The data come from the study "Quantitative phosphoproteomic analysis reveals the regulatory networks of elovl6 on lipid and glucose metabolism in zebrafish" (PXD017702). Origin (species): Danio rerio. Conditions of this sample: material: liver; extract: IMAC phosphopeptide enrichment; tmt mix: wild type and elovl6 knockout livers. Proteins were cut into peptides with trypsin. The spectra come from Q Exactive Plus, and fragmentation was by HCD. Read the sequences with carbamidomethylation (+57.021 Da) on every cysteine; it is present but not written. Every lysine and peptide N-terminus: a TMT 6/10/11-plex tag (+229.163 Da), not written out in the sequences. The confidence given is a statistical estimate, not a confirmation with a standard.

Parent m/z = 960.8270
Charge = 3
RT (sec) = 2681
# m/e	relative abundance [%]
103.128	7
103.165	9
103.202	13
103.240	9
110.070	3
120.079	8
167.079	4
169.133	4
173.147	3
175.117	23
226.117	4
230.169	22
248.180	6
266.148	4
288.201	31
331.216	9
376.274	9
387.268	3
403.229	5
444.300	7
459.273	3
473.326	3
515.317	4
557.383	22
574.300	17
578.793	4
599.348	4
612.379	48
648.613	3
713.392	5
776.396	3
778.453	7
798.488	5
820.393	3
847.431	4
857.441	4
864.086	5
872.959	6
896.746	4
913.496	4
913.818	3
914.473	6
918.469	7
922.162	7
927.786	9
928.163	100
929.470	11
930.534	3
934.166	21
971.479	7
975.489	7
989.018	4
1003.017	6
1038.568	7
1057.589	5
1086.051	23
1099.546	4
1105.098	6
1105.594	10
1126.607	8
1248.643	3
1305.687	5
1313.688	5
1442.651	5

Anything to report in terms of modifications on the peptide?
Yes (phosphorylation on S19).

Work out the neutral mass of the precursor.
From (m/z − 1.00728) × 3 we get 2879.459 Da.

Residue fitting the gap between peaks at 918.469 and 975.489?
The gap amounts to 57.020; the matching residue is glycine (G) at residue mass 57.021.

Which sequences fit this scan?
TGADTTAAGPLFQQRPYPS(+79.97)PGAVLR - high, 99%

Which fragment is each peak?
  120.079 imm. F
  175.117 y(1)
  226.117 AGP internal
  230.169 tag ion
  288.201 y(2)
  331.216 b(1)
  387.268 y(3)
  459.273 b(3)
  574.300 b(4)
  612.379 y(6)
  776.396 b(6)
  778.453 y(8)-H3PO4
  847.431 b(7)
  872.959 b(15)++
  918.469 b(8)
  928.163 prec-H3PO4+++
  975.489 b(9)
  1003.017 b(17)++
  1038.568 y(10)-H3PO4
  1086.051 b(19)-H3PO4++
  1105.098 y(21)-H3PO4++
  1105.594 y(21)-H3PO4++ isotope

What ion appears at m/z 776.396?
The peak at m/z 776.396 belongs to b(6), i.e. the first 6 residues (TGADTT), charge 1+.

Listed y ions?
y1, y2, y3 and y6.

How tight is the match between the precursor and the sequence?
The calculated m/z is 960.8251, so the error is +2.0 ppm.

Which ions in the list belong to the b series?
b1, b3, b4, b6, b7, b8, b9, b15 and b17.